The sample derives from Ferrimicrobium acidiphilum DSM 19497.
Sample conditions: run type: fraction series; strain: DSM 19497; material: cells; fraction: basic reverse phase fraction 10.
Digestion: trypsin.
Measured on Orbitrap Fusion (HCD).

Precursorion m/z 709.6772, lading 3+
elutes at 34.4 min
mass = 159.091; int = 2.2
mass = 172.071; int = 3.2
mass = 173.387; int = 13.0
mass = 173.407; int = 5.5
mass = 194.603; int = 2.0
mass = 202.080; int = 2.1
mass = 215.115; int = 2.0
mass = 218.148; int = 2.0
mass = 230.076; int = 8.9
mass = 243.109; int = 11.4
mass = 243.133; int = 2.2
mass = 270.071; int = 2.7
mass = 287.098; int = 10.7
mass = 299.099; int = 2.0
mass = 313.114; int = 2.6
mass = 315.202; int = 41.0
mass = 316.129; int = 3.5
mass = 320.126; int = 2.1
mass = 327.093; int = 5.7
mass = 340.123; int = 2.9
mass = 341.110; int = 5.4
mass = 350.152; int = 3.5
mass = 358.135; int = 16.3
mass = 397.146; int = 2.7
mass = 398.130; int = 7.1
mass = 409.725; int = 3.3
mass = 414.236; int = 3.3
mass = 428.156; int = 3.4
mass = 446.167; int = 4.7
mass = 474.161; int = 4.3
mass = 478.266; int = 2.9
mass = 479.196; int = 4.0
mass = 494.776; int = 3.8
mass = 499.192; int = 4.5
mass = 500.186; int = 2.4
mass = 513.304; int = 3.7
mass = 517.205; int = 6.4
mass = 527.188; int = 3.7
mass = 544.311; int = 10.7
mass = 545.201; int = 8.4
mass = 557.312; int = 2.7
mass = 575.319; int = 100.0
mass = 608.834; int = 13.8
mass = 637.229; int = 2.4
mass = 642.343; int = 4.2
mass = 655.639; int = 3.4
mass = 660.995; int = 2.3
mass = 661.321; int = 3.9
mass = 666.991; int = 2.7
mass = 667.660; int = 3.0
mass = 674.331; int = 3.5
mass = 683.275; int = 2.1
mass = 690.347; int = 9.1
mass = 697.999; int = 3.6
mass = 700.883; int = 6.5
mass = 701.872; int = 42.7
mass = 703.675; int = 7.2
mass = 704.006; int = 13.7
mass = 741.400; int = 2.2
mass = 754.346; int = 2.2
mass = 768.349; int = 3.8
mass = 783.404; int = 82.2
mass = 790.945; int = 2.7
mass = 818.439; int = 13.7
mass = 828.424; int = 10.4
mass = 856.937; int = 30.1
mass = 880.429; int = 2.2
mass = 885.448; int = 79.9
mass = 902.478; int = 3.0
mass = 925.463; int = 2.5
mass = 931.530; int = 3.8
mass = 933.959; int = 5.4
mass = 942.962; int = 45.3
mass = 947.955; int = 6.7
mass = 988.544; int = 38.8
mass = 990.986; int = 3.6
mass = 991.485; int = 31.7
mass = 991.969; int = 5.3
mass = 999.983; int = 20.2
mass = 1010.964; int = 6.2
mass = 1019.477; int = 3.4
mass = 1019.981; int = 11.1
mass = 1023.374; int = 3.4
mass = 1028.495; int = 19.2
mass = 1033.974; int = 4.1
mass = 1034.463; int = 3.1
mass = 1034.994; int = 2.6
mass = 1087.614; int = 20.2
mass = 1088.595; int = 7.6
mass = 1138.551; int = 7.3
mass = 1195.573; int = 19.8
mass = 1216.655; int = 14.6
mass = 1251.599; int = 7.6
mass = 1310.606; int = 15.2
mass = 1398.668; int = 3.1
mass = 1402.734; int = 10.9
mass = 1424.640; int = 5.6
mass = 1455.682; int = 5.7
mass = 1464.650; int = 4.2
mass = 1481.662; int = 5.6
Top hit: AGNN(+0.98)GFYWEVGIKDPYPAK
Reliability: very strong
Formula: C100H139N23O29; Monoisotopic mass: 2126.0109 Da; Error: -0.5 ppm; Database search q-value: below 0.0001; Protein: Uncharacterized protein (FEAC_23670, A0A0D8FRH9); Taxon: Ferrimicrobium acidiphilum; Observed mass: 2126.010 Da
Matched peaks: imm(W) (159.091), internal-GN (172.071), internal-NN(+0.98)-CO (202.080), a_3 (215.115), y_2 (218.148), internal-NN(+0.98) (230.076), b_3 (243.109), internal-GNN(+0.98) (287.098), y_3 (315.202), internal-WE (316.129), internal-N(+0.98)GF (320.126), b_4-H2O (340.123), b_4-NH3 (341.110), internal-YW (350.152), b_4 (358.135), b_5-H2O (397.146), b_5-NH3 (398.130), y_7 2+ (409.725), internal-GIKD (414.236), y_4 (478.266), internal-YWE (479.196), y_9 2+ (494.776), y_10 2+ (544.311), b_6-NH3 (545.201), y_5 (575.319), y_11 2+ (608.834), y_17 3+ (666.991), y_6 (690.347), y_12 2+ (701.872), p-H2O 3+ (703.675), p-NH3 3+ (704.006), b_14-NH3 2+ (768.349), y_13 2+ (783.404), y_7 (818.439), y_14 2+ (856.937), y_15 2+ (885.448), y_8 (931.530), y_16-H2O 2+ (933.959), y_16 2+ (942.962), y_9 (988.544), y_17-H2O 2+ (990.986), y_17 2+ (999.983), y_18-NH3 2+ (1019.981), y_18 2+ (1028.495), y_10 (1087.614), y_11 (1216.655), y_12 (1402.734)